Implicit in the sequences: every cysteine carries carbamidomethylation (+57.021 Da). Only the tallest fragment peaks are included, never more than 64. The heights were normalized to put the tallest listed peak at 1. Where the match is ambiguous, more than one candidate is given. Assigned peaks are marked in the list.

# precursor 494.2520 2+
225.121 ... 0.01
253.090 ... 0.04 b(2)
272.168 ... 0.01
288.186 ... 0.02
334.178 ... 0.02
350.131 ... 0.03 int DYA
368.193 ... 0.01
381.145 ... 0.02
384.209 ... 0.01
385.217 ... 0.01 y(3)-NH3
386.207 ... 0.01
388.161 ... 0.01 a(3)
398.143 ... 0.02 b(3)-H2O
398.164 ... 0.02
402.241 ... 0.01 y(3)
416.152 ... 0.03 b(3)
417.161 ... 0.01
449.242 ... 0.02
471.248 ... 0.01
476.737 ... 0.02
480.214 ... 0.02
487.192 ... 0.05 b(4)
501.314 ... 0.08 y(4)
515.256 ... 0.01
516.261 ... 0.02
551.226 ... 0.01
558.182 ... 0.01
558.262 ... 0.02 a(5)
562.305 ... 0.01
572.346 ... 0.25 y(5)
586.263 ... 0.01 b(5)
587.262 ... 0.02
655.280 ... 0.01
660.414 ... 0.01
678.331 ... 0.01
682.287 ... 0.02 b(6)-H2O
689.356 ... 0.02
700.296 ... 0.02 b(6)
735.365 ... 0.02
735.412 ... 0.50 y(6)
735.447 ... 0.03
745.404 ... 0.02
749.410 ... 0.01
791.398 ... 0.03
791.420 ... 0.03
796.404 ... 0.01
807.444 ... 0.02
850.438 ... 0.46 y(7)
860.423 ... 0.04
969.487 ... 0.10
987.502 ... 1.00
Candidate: HDYAVNLR
How sure: very strong, 99%
Also possible: -
Formula: C43H66N14O13; Calculated monoisotopic mass: 986.4934 Da; Precursor mass error: -4.0 ppm; Share of listed intensity explained: 48%; Protein: Conserved hypothetical membrane protein (CCNA_03059, A0A0H3CBA6); Location: 131-138; Species: Caulobacter vibrioides; Observed mass: 986.489 Da; Cleavage: one end was not made by the enzyme

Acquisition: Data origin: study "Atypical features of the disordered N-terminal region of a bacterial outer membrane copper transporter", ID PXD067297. The sample derives from Caulobacter vibrioides NA1000. The sample: strain: NA1000; medium: PYE. Proteolysis was carried out with trypsin. Instrument for these spectra: timsTOF Pro.